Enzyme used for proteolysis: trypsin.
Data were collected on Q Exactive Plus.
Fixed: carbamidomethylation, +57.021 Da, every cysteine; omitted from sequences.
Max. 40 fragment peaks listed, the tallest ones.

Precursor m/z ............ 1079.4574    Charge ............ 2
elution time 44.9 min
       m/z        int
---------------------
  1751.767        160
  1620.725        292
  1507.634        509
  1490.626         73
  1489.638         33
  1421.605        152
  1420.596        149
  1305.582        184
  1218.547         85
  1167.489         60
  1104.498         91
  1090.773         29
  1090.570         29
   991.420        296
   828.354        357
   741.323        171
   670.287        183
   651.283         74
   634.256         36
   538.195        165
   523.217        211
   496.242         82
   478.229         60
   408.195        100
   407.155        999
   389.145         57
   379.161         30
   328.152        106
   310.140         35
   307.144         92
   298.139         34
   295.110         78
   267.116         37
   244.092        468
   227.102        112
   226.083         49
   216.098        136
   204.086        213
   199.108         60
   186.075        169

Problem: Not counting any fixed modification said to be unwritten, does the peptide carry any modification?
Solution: No reportable modification.

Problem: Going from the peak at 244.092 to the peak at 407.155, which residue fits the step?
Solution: The gap is 163.063, which matches tyrosine (Y), residue mass 163.063.

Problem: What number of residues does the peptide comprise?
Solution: It has 18 residues.

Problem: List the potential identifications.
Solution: NEYMLSDSNLYSAFDTCK
Estimated probability: 99%
Alternatives: none

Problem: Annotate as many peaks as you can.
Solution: 216.098 a2+ | 226.083 b2-H2O+ | 244.092 b2+ | 267.116 YM-CO internal | 295.110 YM internal | 307.144 y2+ | 379.161 a3+ | 389.145 b3-H2O+ | 407.155 b3+ | 408.195 y3+ | 478.229 SNLY internal | 523.217 y4+ | 538.195 b4+ | 634.256 b5-NH3+ | 651.283 b5+ | 670.287 y5+ | 741.323 y6+ | 828.354 y7+ | 991.420 y8+ | 1104.498 y9+ | 1167.489 b10+ | 1218.547 y10+ | 1305.582 y11+ | 1420.596 y12+ | 1421.605 y12+ iso1 | 1489.638 y13-H2O+ | 1490.626 y13-NH3+ | 1507.634 y13+ | 1620.725 y14+ | 1751.767 y15+

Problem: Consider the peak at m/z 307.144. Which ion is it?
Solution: The annotation at m/z 307.144 is y2+, which stands for the last 2 residues (CK), charge 1+.

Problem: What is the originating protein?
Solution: dihydropyrimidinase (NEZAVI_LOCUS3907, A0A9P0EAR1), residues 174 to 191.

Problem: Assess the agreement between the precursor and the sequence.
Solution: Since the calculated m/z is 1079.4588, the error works out to -1.3 ppm.